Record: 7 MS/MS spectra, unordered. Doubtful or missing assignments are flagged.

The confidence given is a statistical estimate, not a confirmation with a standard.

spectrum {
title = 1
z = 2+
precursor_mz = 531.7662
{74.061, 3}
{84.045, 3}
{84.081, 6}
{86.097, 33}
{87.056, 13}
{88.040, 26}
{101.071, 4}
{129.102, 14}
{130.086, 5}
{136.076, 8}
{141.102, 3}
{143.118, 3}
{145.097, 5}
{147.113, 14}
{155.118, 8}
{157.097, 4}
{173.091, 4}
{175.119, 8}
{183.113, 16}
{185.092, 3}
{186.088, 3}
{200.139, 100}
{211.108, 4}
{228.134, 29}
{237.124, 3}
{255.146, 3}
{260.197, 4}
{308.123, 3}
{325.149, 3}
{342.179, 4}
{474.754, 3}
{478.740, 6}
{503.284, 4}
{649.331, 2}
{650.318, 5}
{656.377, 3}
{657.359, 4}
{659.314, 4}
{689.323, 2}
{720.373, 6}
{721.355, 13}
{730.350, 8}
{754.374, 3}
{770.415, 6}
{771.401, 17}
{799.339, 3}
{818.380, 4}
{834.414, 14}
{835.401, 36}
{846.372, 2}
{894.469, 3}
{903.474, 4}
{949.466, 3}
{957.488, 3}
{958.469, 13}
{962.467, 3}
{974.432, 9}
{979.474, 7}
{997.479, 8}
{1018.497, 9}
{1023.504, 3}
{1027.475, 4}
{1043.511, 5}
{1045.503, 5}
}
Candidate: NLNAM[Oxidation]N[Deamidated]QLK 50%; else NLNAM[Oxidation]NQ[Deamidated]LK 45%
Identified fragments (top candidate): 84.05 is Q-NH3 immonium; 84.08 is K-NH3 immonium; 86.10 is L/I immonium; 87.06 is a1; 101.07 is Q immonium; 129.10 is y1-H2O; 130.09 is y1-NH3; 147.11 is y1; 186.09 is internal-NA; 200.14 is a2; 211.11 is b2-NH3; 228.13 is b2; 260.20 is y2; 325.15 is b3-NH3; 342.18 is b3; 503.28 is y4; 650.32 is y5; 657.36 is y6-CH4SO; 721.36 is y6; 771.40 is y7-CH4SO; 818.38 is y7-NH3; 835.40 is y7

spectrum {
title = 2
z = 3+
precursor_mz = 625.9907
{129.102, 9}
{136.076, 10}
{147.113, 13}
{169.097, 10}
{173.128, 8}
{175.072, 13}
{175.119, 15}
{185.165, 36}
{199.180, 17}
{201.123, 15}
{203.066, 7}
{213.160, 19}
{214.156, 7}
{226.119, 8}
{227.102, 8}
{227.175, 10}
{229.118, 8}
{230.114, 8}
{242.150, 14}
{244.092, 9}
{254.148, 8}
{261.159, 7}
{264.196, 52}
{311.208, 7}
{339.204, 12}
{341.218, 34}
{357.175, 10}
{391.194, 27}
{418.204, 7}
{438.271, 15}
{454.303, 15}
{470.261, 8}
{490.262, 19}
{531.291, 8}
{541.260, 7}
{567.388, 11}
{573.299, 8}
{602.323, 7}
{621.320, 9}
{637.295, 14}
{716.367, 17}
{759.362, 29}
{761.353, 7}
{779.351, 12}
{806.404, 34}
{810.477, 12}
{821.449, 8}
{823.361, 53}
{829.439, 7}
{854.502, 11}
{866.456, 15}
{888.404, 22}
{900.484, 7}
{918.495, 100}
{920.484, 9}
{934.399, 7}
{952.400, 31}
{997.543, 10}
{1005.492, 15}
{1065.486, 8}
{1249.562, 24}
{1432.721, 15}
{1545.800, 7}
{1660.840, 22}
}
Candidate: VLQILDQLEGEM[Oxidation]VSER as its M+1 isotope 99%
Identified fragments: 175.12 is y1; 185.17 is a2; 213.16 is b2; 341.22 is b3; 357.18 is internal-LDQ; 391.19 is y3; 454.30 is b4; 470.26 is internal-QILD; 490.26 is y4; 567.39 is b5; 573.30 is y5-CH4SO; 637.30 is y5; 759.36 is y13-NH3²⁺; 810.48 is b7; 823.36 is y7; 888.40 is y8-CH4SO; 934.40 is y8-H2O; 952.40 is y8; 1065.49 is y9

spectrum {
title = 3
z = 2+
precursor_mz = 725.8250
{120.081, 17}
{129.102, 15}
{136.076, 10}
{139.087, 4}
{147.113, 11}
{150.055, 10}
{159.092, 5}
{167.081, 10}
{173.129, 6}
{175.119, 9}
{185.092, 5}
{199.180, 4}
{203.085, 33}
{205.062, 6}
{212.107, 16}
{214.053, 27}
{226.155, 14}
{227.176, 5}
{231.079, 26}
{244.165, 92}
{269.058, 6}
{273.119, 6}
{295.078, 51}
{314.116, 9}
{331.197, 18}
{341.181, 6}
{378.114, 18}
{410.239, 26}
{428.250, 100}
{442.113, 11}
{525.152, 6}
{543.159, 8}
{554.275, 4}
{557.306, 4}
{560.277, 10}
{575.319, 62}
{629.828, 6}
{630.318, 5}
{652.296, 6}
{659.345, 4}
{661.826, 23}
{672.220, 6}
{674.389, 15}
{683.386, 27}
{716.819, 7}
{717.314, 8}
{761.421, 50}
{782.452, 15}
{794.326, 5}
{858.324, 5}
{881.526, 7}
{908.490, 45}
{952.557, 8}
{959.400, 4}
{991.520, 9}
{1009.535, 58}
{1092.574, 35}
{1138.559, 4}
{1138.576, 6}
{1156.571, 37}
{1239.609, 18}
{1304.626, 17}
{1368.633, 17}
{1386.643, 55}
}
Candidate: MM[Dioxidation]M[Oxidation]TFSVFPSPK 45%; else M[Dioxidation]MM[Oxidation]TFSVFPSPK 45%
Identified fragments (top candidate): 120.08 is F immonium; 129.10 is y1-H2O; 147.11 is y1; 167.08 is internal-PS-H2O; 185.09 is internal-PS; 226.16 is y2-H2O; 244.17 is y2; 295.08 is b2; 331.20 is y3; 378.11 is b3-CH4SO; 410.24 is y4-H2O; 428.25 is y4; 442.11 is b3; 525.15 is b4-H2O; 543.16 is b4; 557.31 is y5-H2O; 575.32 is y5; 672.22 is b5-H2O; 674.39 is y6; 716.82 is precursor-H2O²⁺; 717.31 is precursor-NH3²⁺; 761.42 is y7; 858.32 is b7-H2O; 908.49 is y8; 959.40 is b8-CH4SO; 991.52 is y9-H2O; 1009.54 is y9; 1092.57 is y10-CH4SO; 1138.56 is y10-H2O; 1156.57 is y10

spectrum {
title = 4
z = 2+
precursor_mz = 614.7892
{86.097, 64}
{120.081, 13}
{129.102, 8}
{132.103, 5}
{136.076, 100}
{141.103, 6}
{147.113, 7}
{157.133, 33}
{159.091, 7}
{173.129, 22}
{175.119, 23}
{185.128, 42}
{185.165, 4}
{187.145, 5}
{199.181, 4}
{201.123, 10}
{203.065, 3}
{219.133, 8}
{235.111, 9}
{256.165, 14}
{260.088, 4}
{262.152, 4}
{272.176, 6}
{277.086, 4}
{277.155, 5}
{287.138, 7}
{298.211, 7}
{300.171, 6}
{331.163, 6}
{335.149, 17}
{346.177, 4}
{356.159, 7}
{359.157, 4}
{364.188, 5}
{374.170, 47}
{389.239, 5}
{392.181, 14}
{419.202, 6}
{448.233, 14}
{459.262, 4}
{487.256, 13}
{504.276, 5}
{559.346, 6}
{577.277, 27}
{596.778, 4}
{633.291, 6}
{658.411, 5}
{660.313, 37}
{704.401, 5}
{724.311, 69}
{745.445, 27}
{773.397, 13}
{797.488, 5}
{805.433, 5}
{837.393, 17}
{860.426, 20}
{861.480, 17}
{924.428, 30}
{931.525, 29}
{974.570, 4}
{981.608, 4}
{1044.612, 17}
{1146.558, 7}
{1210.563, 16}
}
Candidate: [Formyl]-LYSIM[Oxidation]EIC[Carbamidomethyl]R 90%
Error: +0.9 ppm
Identified fragments: 86.10 is L/I immonium; 136.08 is Y immonium; 173.13 is internal-SI-CO; 175.12 is y1; 201.12 is internal-SI; 277.09 is internal-M[Oxidation]E; 277.16 is a2; 287.14 is b2-H2O; 335.15 is y2; 364.19 is a3; 374.17 is b3-H2O; 392.18 is b3; 419.20 is y6²⁺; 448.23 is y3; 487.26 is b4-H2O; 577.28 is y4; 660.31 is y5-CH4SO; 724.31 is y5; 773.40 is y6-CH4SO; 837.39 is y6; 860.43 is y7-CH4SO; 924.43 is y7

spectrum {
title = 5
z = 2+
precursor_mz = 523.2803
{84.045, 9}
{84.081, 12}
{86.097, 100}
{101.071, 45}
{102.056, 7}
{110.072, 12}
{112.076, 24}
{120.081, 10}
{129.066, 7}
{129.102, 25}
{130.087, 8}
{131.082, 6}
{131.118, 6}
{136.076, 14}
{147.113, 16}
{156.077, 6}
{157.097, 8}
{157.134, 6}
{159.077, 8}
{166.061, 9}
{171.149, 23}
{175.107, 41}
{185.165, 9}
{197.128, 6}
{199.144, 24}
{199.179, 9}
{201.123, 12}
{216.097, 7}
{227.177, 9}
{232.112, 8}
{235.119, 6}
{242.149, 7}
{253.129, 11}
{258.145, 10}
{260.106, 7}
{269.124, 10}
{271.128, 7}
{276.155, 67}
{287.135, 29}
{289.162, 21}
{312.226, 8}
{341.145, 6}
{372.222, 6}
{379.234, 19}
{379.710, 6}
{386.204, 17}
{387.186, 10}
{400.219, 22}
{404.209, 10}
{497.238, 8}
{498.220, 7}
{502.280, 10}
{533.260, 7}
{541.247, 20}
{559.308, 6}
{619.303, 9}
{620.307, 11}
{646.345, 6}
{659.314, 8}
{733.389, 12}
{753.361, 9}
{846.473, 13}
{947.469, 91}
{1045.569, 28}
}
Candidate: ASQLLEQT[Formyl]K 90%
Error: +0.9 ppm
Identified fragments: 84.05 is E-H2O immonium; 84.08 is K-NH3 immonium; 86.10 is L/I immonium; 101.07 is Q immonium; 102.06 is E immonium; 129.10 is y1-H2O; 130.09 is y1-NH3; 131.08 is a2; 147.11 is y1; 159.08 is b2; 258.15 is y2-H2O; 269.12 is b3-H2O; 276.16 is y2; 287.14 is b3; 372.22 is a4; 386.20 is y3-H2O; 387.19 is y3-NH3; 400.22 is b4; 533.26 is y4; 646.35 is y5

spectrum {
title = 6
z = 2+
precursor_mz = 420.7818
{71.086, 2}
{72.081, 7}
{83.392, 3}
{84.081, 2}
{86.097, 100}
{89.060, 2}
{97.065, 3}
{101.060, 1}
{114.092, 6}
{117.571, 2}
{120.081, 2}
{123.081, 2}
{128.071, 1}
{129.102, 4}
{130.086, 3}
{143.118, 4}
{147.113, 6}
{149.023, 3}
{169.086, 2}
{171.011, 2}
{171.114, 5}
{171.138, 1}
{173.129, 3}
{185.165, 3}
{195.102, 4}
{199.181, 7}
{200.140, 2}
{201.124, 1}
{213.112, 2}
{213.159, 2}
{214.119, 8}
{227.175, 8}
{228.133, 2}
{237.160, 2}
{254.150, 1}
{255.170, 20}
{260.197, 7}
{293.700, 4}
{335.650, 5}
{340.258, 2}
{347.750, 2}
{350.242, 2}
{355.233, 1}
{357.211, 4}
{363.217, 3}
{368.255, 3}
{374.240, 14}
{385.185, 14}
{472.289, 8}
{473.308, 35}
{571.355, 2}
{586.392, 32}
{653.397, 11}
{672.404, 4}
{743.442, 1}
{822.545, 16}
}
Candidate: [Formyl]-LLLVNLK 80%; else something unlisted 20%
Identified fragments: 72.08 is V immonium; 84.08 is K-NH3 immonium; 86.10 is L/I immonium; 114.09 is a1; 129.10 is y1-H2O; 130.09 is y1-NH3; 147.11 is y1; 185.17 is internal-LV-CO; 200.14 is internal-NL-CO; 213.16 is internal-LV; 214.12 is internal-VN; 227.18 is a2; 228.13 is internal-NL; 237.16 is y4²⁺; 255.17 is b2; 260.20 is y2; 293.70 is y5²⁺; 340.26 is a3; 350.24 is y6²⁺; 357.21 is y3-NH3; 368.26 is b3; 374.24 is y3; 473.31 is y4; 586.39 is y5

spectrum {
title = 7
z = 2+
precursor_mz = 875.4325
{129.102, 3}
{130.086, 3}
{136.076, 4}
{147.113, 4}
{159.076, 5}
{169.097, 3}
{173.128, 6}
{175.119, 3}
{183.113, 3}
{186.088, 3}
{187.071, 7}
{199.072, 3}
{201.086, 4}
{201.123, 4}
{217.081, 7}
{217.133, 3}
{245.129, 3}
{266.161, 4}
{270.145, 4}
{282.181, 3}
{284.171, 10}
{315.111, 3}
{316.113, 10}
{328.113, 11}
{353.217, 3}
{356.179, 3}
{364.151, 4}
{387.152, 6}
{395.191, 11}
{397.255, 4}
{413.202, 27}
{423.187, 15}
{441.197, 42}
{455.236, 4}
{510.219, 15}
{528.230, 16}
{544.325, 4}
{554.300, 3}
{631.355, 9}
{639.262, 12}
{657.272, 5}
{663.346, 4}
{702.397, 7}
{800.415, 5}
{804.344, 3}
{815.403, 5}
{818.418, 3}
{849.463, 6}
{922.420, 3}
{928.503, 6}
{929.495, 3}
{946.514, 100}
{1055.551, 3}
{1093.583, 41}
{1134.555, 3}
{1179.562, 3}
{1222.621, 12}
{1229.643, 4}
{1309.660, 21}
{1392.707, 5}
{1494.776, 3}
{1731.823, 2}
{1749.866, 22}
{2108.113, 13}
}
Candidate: EE[Dehydrated]SLSEFPFASFLHK 35%; else E[Dehydrated]ESLSEFPFASFLHK 35%; else EES[Dehydrated]LSEFPFASFLHK 20%; else something unlisted 10%
Identified fragments (top candidate): 129.10 is y1-H2O; 130.09 is y1-NH3; 147.11 is y1; 159.08 is internal-AS; 173.13 is internal-SL-CO; 183.11 is internal-SL-H2O; 199.07 is internal-E[Dehydrated]S; 201.12 is internal-SL; 217.08 is internal-SE; 217.13 is internal-FP-CO; 245.13 is internal-FP; 266.16 is y2-H2O; 284.17 is y2; 328.11 is b3; 364.15 is internal-SEF; 397.26 is y3; 413.20 is a4; 423.19 is b4-H2O; 441.20 is b4; 510.22 is b5-H2O; 528.23 is b5; 544.33 is y4; 631.36 is y5; 639.26 is b6-H2O; 657.27 is b6; 663.35 is internal-PFASFL; 702.40 is y6; 804.34 is b7; 849.46 is y7; 928.50 is y8-H2O; 929.50 is y8-NH3; 946.51 is y8; 1093.58 is y9; 1222.62 is y10; 1309.66 is y11

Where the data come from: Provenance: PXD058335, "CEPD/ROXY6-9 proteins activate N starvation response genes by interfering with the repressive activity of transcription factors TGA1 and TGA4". Taxonomy: Arabidopsis thaliana. Proximity labeling (TurboID) was used to identify proteins near the glutaredoxin-like protein ROXY9/CEPD in Arabidopsis roots, to understand how CEPDs activate nitrogen starvation response genes through TGA1/TGA4 transcription factors. Roots from UBQ10:HA2-TurboID-ROXY9 lines (cepd quadruple mutant background) and a UBQ10:HA2-TurboID control line, grown under full-nutrition or full-to-low nitrogen transfer regimes, were biotin-labeled in 4 independent experiments. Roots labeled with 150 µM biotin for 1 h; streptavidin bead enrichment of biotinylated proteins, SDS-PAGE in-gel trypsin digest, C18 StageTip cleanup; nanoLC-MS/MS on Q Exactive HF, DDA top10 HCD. Cleavage enzyme: trypsin. Instrument: Q Exactive HF. These are deconvoluted peaks, so an ion of higher charge, the precursor included, can appear at its 1+ m/z.